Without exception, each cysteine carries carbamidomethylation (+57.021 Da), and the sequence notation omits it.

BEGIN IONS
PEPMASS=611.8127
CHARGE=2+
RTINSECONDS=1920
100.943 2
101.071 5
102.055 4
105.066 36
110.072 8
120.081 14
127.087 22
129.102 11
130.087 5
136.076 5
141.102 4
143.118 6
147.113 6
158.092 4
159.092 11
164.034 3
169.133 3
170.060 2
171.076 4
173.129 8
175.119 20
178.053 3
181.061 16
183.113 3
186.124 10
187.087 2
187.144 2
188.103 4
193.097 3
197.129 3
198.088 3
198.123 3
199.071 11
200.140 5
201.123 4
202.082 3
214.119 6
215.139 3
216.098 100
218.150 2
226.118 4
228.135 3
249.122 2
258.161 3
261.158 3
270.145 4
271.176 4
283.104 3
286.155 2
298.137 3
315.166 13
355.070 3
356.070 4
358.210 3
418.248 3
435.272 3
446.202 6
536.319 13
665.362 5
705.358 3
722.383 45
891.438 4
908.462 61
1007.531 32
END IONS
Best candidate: SQVWGETFLR
Chance of being right: 65%
Not ruled out: SQVWGETFIR 30%
The I/L forms fit the peaks equally well.
Precursor neutral mass: 1221.611 Da
Ions assigned for the leading candidate: {"101.071": "imm. Q", "102.055": "imm. E", "120.081": "imm. F", "158.092": "y1-NH3+", "159.092": "imm. W", "175.119": "y1+", "188.103": "a2+", "198.088": "b2-H2O+", "199.071": "b2-NH3+", "200.140": "int(QV-CO)", "216.098": "b2+", "228.135": "int(QV)", "249.122": "int(TF)", "258.161": "int(VW-CO)", "261.158": "int(FL)", "271.176": "y2-NH3+", "286.155": "int(VW)", "298.137": "b3-NH3+", "315.166": "b3+", "418.248": "y3-NH3+", "435.272": "y3+", "536.319": "y4+", "665.362": "y5+", "705.358": "y6-NH3+", "722.383": "y6+", "891.438": "y7-NH3+", "908.462": "y7+", "1007.531": "y8+"}

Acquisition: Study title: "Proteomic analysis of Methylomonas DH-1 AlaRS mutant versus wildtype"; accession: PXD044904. Taxon: Methylomonas sp. The protein sample was treated with trypsin for digestion. Instrument = Q Exactive Plus; fragmentation = HCD.